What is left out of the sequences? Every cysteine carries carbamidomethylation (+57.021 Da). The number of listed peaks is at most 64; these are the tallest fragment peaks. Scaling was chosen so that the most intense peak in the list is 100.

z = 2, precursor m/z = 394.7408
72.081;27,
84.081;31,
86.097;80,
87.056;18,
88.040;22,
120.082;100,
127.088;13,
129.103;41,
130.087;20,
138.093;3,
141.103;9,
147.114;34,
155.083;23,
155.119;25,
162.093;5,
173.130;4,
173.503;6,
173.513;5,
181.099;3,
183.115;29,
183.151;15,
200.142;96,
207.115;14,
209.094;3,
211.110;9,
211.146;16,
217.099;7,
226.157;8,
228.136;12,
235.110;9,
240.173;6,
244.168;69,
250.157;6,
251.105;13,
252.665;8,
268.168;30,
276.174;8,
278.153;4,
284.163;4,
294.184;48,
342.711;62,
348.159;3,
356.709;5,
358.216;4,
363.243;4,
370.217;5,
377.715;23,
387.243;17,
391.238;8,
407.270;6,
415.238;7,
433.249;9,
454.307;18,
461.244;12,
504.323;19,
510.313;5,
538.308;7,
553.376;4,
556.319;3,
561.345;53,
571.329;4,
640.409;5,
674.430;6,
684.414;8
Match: NLGPLFK [0.99]
Formula: C38H61N9O9 | Theoretical neutral mass: 787.4592 Da | Precursor error: +9.9 ppm | Share of listed intensity explained: 59% | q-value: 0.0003 | Protein's organism: Saccharomyces cerevisiae
Matched peaks: imm(K-NH3) at 84.081 | imm(L/I) at 86.097 | a1 at 87.056 | imm(F) at 120.082 | GP-CO internal at 127.088 | y1-H2O at 129.103 | y1-NH3 at 130.087 | y1 at 147.114 | GP internal at 155.083 | PL-CO internal at 183.151 | a2 at 200.142 | b2-NH3 at 211.110 | PL internal at 211.146 | b2 at 228.136 | y4²⁺ at 252.665 | LGP internal at 268.168 | y2-H2O at 276.174 | y2 at 294.184 | PLF internal at 358.216 | y3 at 407.270 | GPLF internal at 415.238 | y4 at 504.323 | y5 at 561.345 | y6 at 674.430

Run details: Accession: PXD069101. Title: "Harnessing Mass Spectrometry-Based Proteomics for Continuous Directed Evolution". Taxon: Saccharomyces cerevisiae. Yeast OrthoRep populations carrying the Arabidopsis methionine synthases AtMS1 or AtMS2 were continuously evolved under rising selenomethionine in methionine-free medium. Label-free untargeted proteomics compared evolved with unevolved (starter) populations of each enzyme to assess target enzyme abundance and host methionine metabolic adaptation. The sample: method: nano C18 LC, Orbitrap Fusion DDA, label-free. Proteins were cut into peptides with trypsin. Precursors were fragmented using HCD.